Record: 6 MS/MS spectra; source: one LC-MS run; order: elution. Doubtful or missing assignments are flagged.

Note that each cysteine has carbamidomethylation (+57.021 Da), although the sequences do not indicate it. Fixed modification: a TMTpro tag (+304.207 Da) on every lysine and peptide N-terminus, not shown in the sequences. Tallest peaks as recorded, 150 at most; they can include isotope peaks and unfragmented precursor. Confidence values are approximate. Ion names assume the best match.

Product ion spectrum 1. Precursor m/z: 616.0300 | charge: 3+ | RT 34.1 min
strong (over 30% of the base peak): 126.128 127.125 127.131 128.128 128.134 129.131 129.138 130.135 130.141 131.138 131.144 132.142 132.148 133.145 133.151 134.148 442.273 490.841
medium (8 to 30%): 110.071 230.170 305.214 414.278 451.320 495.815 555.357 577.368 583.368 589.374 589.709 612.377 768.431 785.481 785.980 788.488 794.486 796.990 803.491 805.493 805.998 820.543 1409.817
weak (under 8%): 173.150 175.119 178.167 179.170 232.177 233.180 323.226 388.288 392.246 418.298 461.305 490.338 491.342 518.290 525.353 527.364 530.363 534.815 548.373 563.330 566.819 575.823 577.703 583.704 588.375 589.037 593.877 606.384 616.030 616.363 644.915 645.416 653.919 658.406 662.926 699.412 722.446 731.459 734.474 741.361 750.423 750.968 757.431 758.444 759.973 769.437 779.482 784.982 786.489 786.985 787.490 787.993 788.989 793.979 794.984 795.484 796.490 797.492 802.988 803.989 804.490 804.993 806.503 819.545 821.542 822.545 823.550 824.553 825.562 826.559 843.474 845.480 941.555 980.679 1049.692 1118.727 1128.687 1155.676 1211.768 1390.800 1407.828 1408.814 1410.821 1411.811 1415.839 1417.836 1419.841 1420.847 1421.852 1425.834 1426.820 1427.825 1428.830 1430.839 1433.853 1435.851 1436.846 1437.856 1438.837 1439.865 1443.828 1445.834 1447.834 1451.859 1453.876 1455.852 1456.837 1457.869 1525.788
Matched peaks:
110.071: H immonium
126.128: tag reporter
127.125: tag reporter
127.131: tag reporter
128.128: tag reporter
128.134: tag reporter
129.131: tag reporter
129.138: tag reporter
130.135: tag reporter
130.141: tag reporter
131.138: tag reporter
131.144: tag reporter
132.142: tag reporter
132.148: tag reporter
133.145: tag reporter
133.151: tag reporter
134.148: tag reporter
305.214: whole tag
414.278: a1
442.273: b1
451.320: y1
490.841: y3²⁺
491.342: y3²⁺ M+1
525.353: y4-H3PO4²⁺
527.364: a2
555.357: b2
583.368: prec-H3PO4³⁺
583.704: prec-H3PO4³⁺ M+1
612.377: b3
616.030: prec³⁺
616.363: prec³⁺ M+1
653.919: y7-H3PO4²⁺
699.412: b4
768.431: b5-H3PO4
769.437: b5-H3PO4 M+1
980.679: y3
1049.692: y4-H3PO4
Peptide call: HLGSS[+79.9663]PKK
Match probability: 0.99
Mods: phosphorylation on S5
Precursor mass error: -0.7 ppm
Bonds covered: 6 of 7
Cleavage: one end was not made by the enzyme

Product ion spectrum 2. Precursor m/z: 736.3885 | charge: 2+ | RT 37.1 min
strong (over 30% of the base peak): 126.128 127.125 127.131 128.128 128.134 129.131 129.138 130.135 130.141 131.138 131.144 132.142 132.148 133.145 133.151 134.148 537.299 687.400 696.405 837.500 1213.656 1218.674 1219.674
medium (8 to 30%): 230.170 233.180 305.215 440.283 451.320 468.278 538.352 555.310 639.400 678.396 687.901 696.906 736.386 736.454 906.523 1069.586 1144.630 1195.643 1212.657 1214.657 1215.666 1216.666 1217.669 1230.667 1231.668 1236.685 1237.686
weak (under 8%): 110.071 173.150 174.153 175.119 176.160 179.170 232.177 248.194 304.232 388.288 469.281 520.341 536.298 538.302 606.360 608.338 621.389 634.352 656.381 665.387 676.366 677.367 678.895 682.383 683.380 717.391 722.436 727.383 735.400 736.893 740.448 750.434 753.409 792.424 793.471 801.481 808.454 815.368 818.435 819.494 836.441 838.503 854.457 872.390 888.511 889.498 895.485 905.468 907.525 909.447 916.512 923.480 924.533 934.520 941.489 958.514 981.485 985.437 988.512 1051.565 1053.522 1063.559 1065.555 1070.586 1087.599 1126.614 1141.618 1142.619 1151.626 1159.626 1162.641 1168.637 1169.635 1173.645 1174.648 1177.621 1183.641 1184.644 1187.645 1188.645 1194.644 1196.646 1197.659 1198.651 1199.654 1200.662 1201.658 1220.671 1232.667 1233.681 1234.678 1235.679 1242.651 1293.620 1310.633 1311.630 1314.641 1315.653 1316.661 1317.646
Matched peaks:
126.128: tag reporter
127.125: tag reporter
127.131: tag reporter
128.128: tag reporter
128.134: tag reporter
129.131: tag reporter
129.138: tag reporter
130.135: tag reporter
130.141: tag reporter
131.138: tag reporter
131.144: tag reporter
132.142: tag reporter
132.148: tag reporter
133.145: tag reporter
133.151: tag reporter
134.148: tag reporter
305.215: whole tag
440.283: a1
451.320: y1
468.278: b1
469.281: b1 M+1
520.341: y2-H2O
537.299: b2-H3PO4
538.302: b2-H3PO4 M+1
538.352: y2
621.389: y3-H2O
634.352: b3-H3PO4
639.400: y3
687.400: prec-H3PO4²⁺
687.901: prec-H3PO4²⁺ M+1
722.436: y4-H2O
727.383: prec-H2O²⁺
736.386: prec²⁺
736.893: prec²⁺ M+1
740.448: y4
815.368: b4-H2O
819.494: y5-H2O
836.441: b5-H3PO4
837.500: y5
838.503: y5 M+1
906.523: y6-H3PO4
907.525: y6-H3PO4 M+1
923.480: b6-H3PO4
Peptide call: YS[+79.9663]PTTSK
Match probability: 0.99
Mods: phosphorylation on S2
Precursor mass error: +0.5 ppm
Bonds covered: 6 of 6
Cleavage: one end was not made by the enzyme

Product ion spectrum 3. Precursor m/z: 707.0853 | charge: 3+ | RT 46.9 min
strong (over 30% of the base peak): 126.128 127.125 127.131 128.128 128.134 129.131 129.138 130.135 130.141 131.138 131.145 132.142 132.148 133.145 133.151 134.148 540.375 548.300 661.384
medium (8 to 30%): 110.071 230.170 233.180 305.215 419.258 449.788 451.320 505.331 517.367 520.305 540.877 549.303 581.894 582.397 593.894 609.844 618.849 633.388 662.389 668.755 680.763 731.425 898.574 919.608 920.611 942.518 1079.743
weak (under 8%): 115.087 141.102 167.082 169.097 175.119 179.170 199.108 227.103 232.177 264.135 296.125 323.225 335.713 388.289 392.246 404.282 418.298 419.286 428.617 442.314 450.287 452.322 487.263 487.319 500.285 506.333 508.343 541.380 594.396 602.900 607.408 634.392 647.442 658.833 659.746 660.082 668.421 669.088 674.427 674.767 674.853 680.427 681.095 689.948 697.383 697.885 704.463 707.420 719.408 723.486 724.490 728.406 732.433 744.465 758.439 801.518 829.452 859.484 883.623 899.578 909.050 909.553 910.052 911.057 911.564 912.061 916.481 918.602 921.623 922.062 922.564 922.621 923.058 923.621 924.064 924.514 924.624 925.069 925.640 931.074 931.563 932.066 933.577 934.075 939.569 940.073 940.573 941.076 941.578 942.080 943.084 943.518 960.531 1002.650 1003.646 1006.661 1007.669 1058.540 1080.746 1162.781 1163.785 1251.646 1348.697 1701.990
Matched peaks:
126.128: tag reporter
127.125: tag reporter
127.131: tag reporter
128.128: tag reporter
128.134: tag reporter
129.131: tag reporter
129.138: tag reporter
130.135: tag reporter
130.141: tag reporter
131.138: tag reporter
131.145: tag reporter
132.142: tag reporter
132.148: tag reporter
133.145: tag reporter
133.151: tag reporter
134.148: tag reporter
305.215: whole tag
419.258: b1
442.314: y2²⁺
451.320: y1
452.322: y1 M+1
520.305: a2
540.375: y4²⁺
540.877: y4²⁺ M+1
541.380: y4²⁺ M+2
548.300: b2
549.303: b2 M+1
581.894: y5-H3PO4²⁺
582.397: y5-H3PO4²⁺ M+1
633.388: a3
634.392: a3 M+1
661.384: b3
662.389: b3 M+1
674.427: prec-H3PO4³⁺
674.767: prec-H3PO4³⁺ M+1
758.439: b4
859.484: b5
883.623: y2
942.518: b6-H3PO4
943.518: b6-H3PO4 M+1
1079.743: y4
1080.746: y4 M+1
1162.781: y5-H3PO4
1163.785: y5-H3PO4 M+1
Peptide call: NELPTT[+79.9663]PVKK
Match probability: 0.99
Mods: phosphorylation on T6
Precursor mass error: +3.3 ppm
Bonds covered: 8 of 9
Cleavage: one end was not made by the enzyme

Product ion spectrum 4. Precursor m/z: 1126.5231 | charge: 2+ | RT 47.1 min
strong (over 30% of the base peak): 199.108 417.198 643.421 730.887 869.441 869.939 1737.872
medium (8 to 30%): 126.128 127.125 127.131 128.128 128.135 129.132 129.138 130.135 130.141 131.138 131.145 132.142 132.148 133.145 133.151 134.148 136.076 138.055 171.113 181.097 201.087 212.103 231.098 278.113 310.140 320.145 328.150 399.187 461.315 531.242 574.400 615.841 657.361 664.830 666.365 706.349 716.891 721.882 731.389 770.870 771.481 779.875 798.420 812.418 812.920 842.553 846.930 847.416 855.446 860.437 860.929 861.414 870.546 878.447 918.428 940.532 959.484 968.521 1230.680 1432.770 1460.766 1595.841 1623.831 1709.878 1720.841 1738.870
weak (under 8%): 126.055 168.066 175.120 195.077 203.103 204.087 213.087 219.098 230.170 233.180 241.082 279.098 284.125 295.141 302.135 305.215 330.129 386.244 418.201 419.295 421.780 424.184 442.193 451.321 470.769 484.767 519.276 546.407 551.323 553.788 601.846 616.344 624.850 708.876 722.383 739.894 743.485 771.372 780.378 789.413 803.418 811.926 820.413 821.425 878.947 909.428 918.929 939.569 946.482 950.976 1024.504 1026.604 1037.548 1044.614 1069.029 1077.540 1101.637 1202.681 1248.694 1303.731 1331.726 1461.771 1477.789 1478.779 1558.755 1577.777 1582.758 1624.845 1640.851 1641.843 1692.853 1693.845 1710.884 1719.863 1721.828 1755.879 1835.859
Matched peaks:
126.128: tag reporter
127.125: tag reporter
127.131: tag reporter
128.128: tag reporter
128.135: tag reporter
129.132: tag reporter
129.138: tag reporter
130.135: tag reporter
130.141: tag reporter
131.138: tag reporter
131.145: tag reporter
132.142: tag reporter
132.148: tag reporter
133.145: tag reporter
133.151: tag reporter
134.148: tag reporter
136.076: Y immonium
171.113: int(PT-CO)
181.097: int(PT-H2O)
199.108: int(PT)
201.087: y2-H2O
203.103: int(ET-CO)
212.103: int(NP)
213.087: int(ET-H2O)
219.098: y2
231.098: int(ET)
278.113: int(YN)
302.135: y3-H2O
305.215: whole tag
310.140: int(PTE-H2O)
320.145: y3
328.150: int(PTE)
399.187: y4-H2O
417.198: y4
418.201: y4 M+1
442.193: int(NPTE)
461.315: b1
531.242: y5
546.407: a2
551.323: b8-H3PO4²⁺
574.400: b2
615.841: b9-H3PO4²⁺
616.344: b9-H3PO4²⁺ M+1
643.421: b3-H3PO4
664.830: b9²⁺
666.365: b10-H3PO4²⁺
706.349: b10-H2O²⁺
730.887: b11-H3PO4²⁺
731.389: b11-H3PO4²⁺ M+1
770.870: b11-H2O²⁺
771.372: b11-H2O²⁺ M+1
771.481: b4-H3PO4
779.875: b11²⁺
780.378: b11²⁺ M+1
812.418: b12-H3PO4²⁺
812.920: b12-H3PO4²⁺ M+1
861.414: b12²⁺
870.546: b5-H3PO4
909.428: b13-H2O²⁺
918.428: b13²⁺
918.929: b13²⁺ M+1
940.532: a5
968.521: b5
1037.548: b6-H2O
1044.614: b7-H3PO4
1077.540: prec-H3PO4²⁺
1101.637: b8-H3PO4
1230.680: b9-H3PO4
1331.726: b10-H3PO4
1460.766: b11-H3PO4
1461.771: b11-H3PO4 M+1
1558.755: b11
1623.831: b12-H3PO4
1624.845: b12-H3PO4 M+1
1737.872: b13-H3PO4
1738.870: b13-H3PO4 M+1
1835.859: b13
Peptide call: RIS[+79.9663]QVSSGETEYNPTEA
Match probability: 0.99
Mods: phosphorylation on S3
Precursor mass error: -0.6 ppm
Bonds covered: 9 of 16
Cleavage: one end was not made by the enzyme

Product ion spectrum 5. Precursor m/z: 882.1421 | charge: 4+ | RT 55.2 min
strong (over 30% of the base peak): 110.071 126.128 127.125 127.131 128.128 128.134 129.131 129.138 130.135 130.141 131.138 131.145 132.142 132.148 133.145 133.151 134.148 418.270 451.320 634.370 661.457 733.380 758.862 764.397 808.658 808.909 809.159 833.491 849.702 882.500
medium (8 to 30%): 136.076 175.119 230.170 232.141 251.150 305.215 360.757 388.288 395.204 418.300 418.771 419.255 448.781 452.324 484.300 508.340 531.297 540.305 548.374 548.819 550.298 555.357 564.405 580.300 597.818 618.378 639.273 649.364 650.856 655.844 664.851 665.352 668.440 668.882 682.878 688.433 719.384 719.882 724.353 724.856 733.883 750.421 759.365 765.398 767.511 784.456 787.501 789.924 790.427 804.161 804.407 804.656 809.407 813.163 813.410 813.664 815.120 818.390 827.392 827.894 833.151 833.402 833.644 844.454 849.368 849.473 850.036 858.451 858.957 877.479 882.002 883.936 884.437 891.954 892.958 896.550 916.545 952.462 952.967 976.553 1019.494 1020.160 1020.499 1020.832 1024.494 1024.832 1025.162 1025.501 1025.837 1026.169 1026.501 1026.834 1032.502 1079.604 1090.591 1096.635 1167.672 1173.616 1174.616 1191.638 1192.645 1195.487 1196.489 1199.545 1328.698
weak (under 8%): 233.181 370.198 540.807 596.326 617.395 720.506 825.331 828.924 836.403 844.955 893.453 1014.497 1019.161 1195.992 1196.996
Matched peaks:
110.071: H immonium
126.128: tag reporter
127.125: tag reporter
127.131: tag reporter
128.128: tag reporter
128.134: tag reporter
129.131: tag reporter
129.138: tag reporter
130.135: tag reporter
130.141: tag reporter
131.138: tag reporter
131.145: tag reporter
132.142: tag reporter
132.148: tag reporter
133.145: tag reporter
133.151: tag reporter
134.148: tag reporter
305.215: whole tag
360.757: y3²⁺
418.270: y4²⁺
418.771: y4²⁺ M+1
419.255: b1
451.320: y1
452.324: y1 M+1
531.297: y6-H2O²⁺
540.305: y6²⁺
540.807: y6²⁺ M+1
550.298: b2
564.405: y2
597.818: y7²⁺
649.364: b3
655.844: b9-H2O²⁺
664.851: b9²⁺
665.352: b9²⁺ M+1
720.506: y3
733.380: b10²⁺
733.883: b10²⁺ M+1
764.397: b4
765.398: b4 M+1
789.924: b11²⁺
790.427: b11²⁺ M+1
858.451: b12²⁺
858.957: b12²⁺ M+1
877.479: b5
892.958: b13-H3PO4²⁺
893.453: b13-H3PO4²⁺ M+1
976.553: b6
1079.604: y6
1090.591: b7
1191.638: b8
1192.645: b8 M+1
1328.698: b9
Peptide call: NMVDLVNTHHLHS[+79.9663]S[+79.9663]S[+79.9663]DDEDDRLK
Match probability: 0.98
Mods: phosphorylation on S13, phosphorylation on S14 and phosphorylation on S15
Precursor mass error: +1.8 ppm
Bonds covered: 18 of 22

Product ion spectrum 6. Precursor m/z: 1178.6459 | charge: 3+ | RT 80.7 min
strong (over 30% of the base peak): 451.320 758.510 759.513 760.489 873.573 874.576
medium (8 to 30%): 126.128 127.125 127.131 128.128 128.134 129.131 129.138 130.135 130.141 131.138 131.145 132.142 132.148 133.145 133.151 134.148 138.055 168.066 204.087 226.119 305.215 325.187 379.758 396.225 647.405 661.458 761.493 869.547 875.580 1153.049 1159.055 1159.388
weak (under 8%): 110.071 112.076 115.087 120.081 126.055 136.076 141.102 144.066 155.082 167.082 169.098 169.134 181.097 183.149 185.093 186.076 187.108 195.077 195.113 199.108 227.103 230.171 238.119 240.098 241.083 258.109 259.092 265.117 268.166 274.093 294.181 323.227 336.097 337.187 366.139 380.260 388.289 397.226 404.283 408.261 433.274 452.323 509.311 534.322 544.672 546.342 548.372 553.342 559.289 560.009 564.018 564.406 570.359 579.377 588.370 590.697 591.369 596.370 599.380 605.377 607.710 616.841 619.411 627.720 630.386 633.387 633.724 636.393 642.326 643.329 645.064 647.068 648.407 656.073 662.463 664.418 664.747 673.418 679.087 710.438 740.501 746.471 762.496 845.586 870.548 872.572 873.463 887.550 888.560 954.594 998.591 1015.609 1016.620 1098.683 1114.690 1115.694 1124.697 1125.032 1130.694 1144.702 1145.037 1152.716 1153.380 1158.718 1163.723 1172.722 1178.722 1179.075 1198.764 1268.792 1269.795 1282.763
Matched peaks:
126.128: tag reporter
127.125: tag reporter
127.131: tag reporter
128.128: tag reporter
128.134: tag reporter
129.131: tag reporter
129.138: tag reporter
130.135: tag reporter
130.141: tag reporter
131.138: tag reporter
131.145: tag reporter
132.142: tag reporter
132.148: tag reporter
133.145: tag reporter
133.151: tag reporter
134.148: tag reporter
136.076: Y immonium
141.102: int(PA-CO)
169.098: int(PA)
195.113: int(PP)
199.108: int(EP-CO)
226.119: int(PQ)
227.103: int(EP)
240.098: int(QE-H2O)
258.109: int(QE)
265.117: int(YT)
268.166: int(PAV)
305.215: whole tag
325.187: int(PQV)
336.097: int(S[+79.9663]PA)
379.758: y4²⁺
380.260: y4²⁺ M+1
396.225: int(PQVA)
397.226: int(PQVA) M+1
433.274: b1
451.320: y1
452.323: y1 M+1
534.322: b2
559.289: int(PQVAY)
564.406: y2
619.411: a3
647.405: b3
648.407: b3 M+1
661.458: y3
662.463: y3 M+1
740.501: y4-H2O
758.510: y4
759.513: y4 M+1
760.489: b4
761.493: b4 M+1
762.496: b4 M+2
869.547: y5-H2O
870.548: y5-H2O M+1
873.573: b5
874.576: b5 M+1
875.580: b5 M+2
887.550: y5
888.560: y5 M+1
998.591: y6-NH3
1015.609: y6
1016.620: y6 M+1
1098.683: b7
1114.690: y7
1115.694: y7 M+1
1268.792: b9
1269.795: b9 M+1
1282.763: y9
Peptide call: QTILIPQVAYTYSTTVS[+79.9663]PAVQEPPLK with an M+1 precursor
Match probability: 0.55
Close rivals: QTILIPQVAY[+79.9663]TYSTTVSPAVQEPPLK with an M+1 precursor (prob. 0.10); QTILIPQVAYTYS[+79.9663]TTVSPAVQEPPLK with an M+1 precursor (prob. 0.10); QTILIPQVAYTYSTT[+79.9663]VSPAVQEPPLK with an M+1 precursor (prob. 0.05); none of these (prob. 0.20)
The doubt is over which residue is modified.

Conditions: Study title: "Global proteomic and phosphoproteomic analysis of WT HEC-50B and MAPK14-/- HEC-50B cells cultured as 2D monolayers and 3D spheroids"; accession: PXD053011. Biological source: Homo sapiens. The study asks how 3D spheroid culture, which mimics malignant peritoneal effusion, changes the proteome and phosphoproteome of high grade endometrial carcinoma cells, and whether the kinase MAPK14 (p38a) is needed for these changes. Wild type and MAPK14 knockout HEC-50B cells were grown as 2D monolayers or 3D spheroids for 12 days in biological triplicate, then TMTpro 16plex labelled and pooled. These runs are the phosphopeptide-enriched fractions of the pooled plex. CSK lysis, reduction/alkylation, LysC/trypsin digestion, TMTpro 16plex labelling, pooling, high pH reversed-phase fractionation, Fe-NTA phosphopeptide enrichment; nanoLC on Aurora C18, 100 min gradient, Orbitrap Exploris 480 turboTMTpro, HCD. Sample conditions: strain: HEC-50B; material: cells; time: 12 days culture; extract: phosphopeptides (Fe-NTA enrichment); mixed conditions: wild type and MAPK14 knockout, 2D monolayer and 3D spheroid; fraction: 4. Enzyme: trypsin. The instrument was Orbitrap Exploris 480, and the fragmentation method was HCD.